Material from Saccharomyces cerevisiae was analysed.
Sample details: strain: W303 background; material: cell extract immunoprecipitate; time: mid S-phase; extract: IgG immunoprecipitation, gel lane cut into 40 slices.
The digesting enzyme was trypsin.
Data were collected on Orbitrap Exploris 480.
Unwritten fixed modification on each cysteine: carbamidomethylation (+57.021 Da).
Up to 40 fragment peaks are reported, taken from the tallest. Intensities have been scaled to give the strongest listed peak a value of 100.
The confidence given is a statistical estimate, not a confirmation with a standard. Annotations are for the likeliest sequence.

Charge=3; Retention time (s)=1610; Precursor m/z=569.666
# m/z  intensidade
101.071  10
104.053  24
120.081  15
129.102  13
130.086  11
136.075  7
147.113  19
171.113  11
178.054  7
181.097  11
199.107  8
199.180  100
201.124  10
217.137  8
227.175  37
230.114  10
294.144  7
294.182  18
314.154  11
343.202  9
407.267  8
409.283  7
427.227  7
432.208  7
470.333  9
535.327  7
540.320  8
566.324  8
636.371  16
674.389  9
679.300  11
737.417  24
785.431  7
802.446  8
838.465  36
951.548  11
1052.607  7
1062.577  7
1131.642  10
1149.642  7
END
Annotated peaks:
ion	m/z
y1 +K	147.113
y2 +F	294.182
y3 +I	407.267
y4 +Q	535.327
y5 +T	636.371
y6 +T	737.417
y7 +T	838.465
y8 +L	951.548
y9 +T	1052.607
y10 +P	1149.642
b2 +LI	227.175
y1-H2O	129.102
y1-NH3	130.086
y10-H2O	1131.642
y10-H2O 2+	566.324
b4-H2O	409.283
b5-H2O	540.320
a2	199.180
internal-PT-CO	171.113
internal-PT-H2O	181.097
internal-PT	199.107
internal-LS	201.124
internal-TQ	230.114
internal-TTTQ	432.208
imm Q	101.071
imm M	104.053
imm F	120.081
Match: LILSMPTLTTTQIFK, probability 0.99
Molecular formula: C79H135N17O22S
Theoretical neutral mass: 1705.9688 Da
Source protein: Protein DIA2 (DIA2, Q08496)
Measured neutral mass: 1705.976 Da